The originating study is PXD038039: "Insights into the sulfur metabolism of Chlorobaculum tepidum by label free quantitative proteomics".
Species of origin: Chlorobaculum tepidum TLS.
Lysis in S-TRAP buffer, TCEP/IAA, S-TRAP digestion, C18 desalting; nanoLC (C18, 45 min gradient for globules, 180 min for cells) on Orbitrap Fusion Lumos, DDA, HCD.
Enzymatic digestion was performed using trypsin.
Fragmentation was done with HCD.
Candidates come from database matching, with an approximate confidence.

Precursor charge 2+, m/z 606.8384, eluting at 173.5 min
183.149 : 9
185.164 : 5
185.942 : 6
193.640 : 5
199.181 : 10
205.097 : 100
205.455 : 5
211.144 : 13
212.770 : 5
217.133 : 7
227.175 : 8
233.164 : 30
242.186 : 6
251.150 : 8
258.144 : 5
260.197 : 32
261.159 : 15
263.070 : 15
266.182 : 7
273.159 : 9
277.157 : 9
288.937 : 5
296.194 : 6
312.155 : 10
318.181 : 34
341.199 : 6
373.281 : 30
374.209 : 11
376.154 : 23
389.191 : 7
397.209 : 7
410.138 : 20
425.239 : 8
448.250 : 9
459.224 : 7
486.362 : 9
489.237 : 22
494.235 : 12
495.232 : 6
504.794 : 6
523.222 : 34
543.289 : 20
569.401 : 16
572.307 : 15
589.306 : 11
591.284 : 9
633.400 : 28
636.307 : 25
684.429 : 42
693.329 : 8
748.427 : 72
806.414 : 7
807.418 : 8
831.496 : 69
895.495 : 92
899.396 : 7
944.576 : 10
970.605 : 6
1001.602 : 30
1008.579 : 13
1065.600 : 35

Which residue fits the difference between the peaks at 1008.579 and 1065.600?
A residue mass of 57.021, that of glycine (G), matches the observed gap of 57.021.

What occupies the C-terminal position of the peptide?
K (lysine).

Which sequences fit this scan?
FGLFDM[Oxidation]ILIK
Posterior probability: 0.99

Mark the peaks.
y2 (260.197) | y3 (373.281) | y4 (486.362) | y5 (633.400) | y6 (748.427) | y7 (895.495) | y7²⁺ (448.250) | y8 (1008.579) | y8²⁺ (504.794) | y9 (1065.600) | b2 (205.097) | b3 (318.181) | y2-H2O (242.186) | y5-CH4SO (569.401) | y6-CH4SO (684.429) | y7-CH4SO (831.496) | y8-CH4SO (944.576) | y9-CH4SO (1001.602) | int(IL-CO) (199.181) | int(IL) (227.175) | int(LF-CO) (233.164) | int(LF) (261.159) | int(DM[Oxidation]) (263.070) | int(M[Oxidation]IL) (374.209) | int(DM[Oxidation]I) (376.154) | int(FDM[Oxidation]) (410.138) | int(DM[Oxidation]IL) (489.237) | int(LFDM[Oxidation]) (523.222)